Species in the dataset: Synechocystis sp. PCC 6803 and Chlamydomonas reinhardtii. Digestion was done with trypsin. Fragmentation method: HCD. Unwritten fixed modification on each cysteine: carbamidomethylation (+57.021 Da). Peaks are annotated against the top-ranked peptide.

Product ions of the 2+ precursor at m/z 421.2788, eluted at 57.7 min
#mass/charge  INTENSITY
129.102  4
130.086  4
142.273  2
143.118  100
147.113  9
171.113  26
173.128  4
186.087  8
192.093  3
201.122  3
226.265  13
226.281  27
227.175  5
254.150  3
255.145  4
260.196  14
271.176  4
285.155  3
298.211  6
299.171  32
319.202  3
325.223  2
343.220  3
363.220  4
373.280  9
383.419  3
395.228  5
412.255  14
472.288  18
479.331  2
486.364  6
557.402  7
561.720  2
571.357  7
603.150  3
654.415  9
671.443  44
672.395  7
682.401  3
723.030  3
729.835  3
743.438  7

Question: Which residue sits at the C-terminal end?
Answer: Lysine (K)

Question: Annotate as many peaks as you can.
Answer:
| m/z | ion |
|---|---|
| 147.113 | y1 |
| 260.196 | y2 |
| 373.280 | y3 |
| 486.364 | y4 |
| 557.402 | y5 |
| 671.443 | y6 |
| 171.113 | b2 |
| 285.155 | b3 |
| 129.102 | y1-H2O |
| 130.086 | y1-NH3 |
| 654.415 | y6-NH3 |
| 143.118 | a2 |
| 186.087 | internal-NA |
| 227.175 | internal-LL |
| 298.211 | internal-ALL |
| 299.171 | internal-NAL |
| 412.255 | internal-NALL |

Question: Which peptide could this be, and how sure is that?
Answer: AVNALLLK
Probability correct: 0.99

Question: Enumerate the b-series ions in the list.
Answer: b2 and b3.

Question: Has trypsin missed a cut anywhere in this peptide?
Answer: Missed sites: 0.

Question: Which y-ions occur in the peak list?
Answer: y1, y2, y3, y4, y5 and y6.

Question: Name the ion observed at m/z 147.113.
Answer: What appears at m/z 147.113 is y1, namely the last residue (K), charge 1+.